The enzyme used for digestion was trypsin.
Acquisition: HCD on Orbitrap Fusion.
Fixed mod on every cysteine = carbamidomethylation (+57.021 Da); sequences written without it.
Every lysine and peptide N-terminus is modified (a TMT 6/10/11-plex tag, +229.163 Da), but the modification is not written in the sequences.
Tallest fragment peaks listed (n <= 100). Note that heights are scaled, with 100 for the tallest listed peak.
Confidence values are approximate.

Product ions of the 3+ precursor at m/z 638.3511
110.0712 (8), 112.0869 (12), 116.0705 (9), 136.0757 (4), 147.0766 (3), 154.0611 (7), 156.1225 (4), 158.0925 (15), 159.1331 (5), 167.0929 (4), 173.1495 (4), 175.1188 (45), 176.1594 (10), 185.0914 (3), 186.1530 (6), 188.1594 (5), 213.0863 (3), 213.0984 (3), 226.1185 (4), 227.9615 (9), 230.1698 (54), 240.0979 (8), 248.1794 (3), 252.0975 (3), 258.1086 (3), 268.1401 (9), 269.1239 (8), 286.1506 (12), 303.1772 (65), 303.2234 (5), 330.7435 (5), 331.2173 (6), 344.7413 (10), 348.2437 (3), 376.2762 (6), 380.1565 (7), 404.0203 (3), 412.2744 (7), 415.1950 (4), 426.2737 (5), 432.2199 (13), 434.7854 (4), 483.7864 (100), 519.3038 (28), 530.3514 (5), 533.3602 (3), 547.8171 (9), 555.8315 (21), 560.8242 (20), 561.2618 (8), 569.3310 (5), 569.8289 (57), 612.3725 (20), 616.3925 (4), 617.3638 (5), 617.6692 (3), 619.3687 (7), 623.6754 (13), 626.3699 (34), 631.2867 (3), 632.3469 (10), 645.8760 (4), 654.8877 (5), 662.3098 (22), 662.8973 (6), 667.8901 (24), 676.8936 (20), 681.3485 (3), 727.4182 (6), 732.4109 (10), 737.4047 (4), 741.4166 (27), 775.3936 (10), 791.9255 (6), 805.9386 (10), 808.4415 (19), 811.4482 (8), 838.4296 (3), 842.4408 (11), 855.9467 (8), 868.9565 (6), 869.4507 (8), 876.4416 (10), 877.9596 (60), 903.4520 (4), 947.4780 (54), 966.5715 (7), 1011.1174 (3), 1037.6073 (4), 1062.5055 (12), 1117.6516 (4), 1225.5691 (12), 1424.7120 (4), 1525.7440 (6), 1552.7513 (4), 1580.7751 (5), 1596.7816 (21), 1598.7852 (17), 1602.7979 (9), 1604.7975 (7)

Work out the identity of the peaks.
- y(1) +R, 175.1188
- y(2) +Q, 303.1772
- y(3) +E, 432.2199
- y(4) +E, 561.2618
- y(5) +T, 662.3098
- y(6) +L, 775.3936
- y(7) +T, 876.4416
- y(8) +A, 947.4780
- y(9) +D, 1062.5055
- y(10) +Y, 1225.5691
- b(1) +T, 331.2173
- b(2)++ +K, 344.7413
- b(3)++ +Y, 426.2737
- b(4) +D, 966.5715
- b(4)++, 483.7864
- b(5) +A, 1037.6073
- b(5)++, 519.3038
- b(6)++ +T, 569.8289
- b(7)++ +L, 626.3699
- b(8)++ +T, 676.8936
- b(9)++ +E, 741.4166
- b(10)++ +E, 805.9386
- y(1)-NH3, 158.0925
- y(2)-NH3, 286.1506
- y(3)-NH3, 415.1950
- b(6)-H2O++, 560.8242
- b(7)-H2O++, 617.3638
- b(8)-H2O++, 667.8901
- b(9)-H2O++, 732.4109
- a(1), 303.2234
- precursor-H2O+++, 632.3469
- int(EQ-H2O), 240.0979
- int(EQ), 258.1086
- imm(R-NH3), 112.0869
- imm(Y), 136.0757
- intact tag, 230.1698

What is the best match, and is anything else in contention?
  TKYDATLTEEQR 99%